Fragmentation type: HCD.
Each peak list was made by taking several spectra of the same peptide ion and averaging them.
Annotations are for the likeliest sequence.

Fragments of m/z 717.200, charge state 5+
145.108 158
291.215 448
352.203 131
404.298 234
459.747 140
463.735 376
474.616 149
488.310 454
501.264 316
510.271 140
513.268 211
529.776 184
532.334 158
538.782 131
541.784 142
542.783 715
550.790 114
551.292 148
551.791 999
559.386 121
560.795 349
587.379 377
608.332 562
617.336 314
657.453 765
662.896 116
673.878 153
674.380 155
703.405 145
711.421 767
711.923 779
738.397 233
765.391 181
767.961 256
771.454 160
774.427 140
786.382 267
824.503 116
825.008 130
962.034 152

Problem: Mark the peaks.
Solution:
* 145.108 = tag ion
* 352.203 = b(4)²⁺
* 459.747 = b(7)²⁺
* 474.616 = y(11)³⁺
* 501.264 = b(8)-H2O²⁺
* 510.271 = b(8)²⁺
* 532.334 = b(2)
* 551.791 = b(9)-H2O²⁺
* 560.795 = b(9)²⁺
* 608.332 = b(10)-H2O²⁺
* 617.336 = b(10)²⁺
* 657.453 = y(4)
* 662.896 = y(10)²⁺
* 673.878 = b(11)²⁺
* 674.380 = b(11)²⁺ M+1
* 711.421 = y(11)²⁺
* 711.923 = y(11)²⁺ M+1
* 738.397 = b(12)²⁺
* 767.961 = y(12)²⁺
* 774.427 = b(5)
* 824.503 = y(13)²⁺
* 825.008 = y(13)²⁺ M+1
* 962.034 = y(15)²⁺

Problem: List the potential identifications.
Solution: {"[+144.1021]-K[+144.1021]DGNASGTTLLEALDC[+57.0215]ILPPTRPTDK[+144.1021]PLR": "confident"}

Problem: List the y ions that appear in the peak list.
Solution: y4, y10, y11, y12, y13 and y15.

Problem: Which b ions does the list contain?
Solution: b2, b4, b5, b7, b8, b9, b10, b11 and b12.

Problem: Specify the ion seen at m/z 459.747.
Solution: m/z 459.747 is labelled b(7)²⁺, which refers to the first 7 residues (KDGNASG), charge 2+.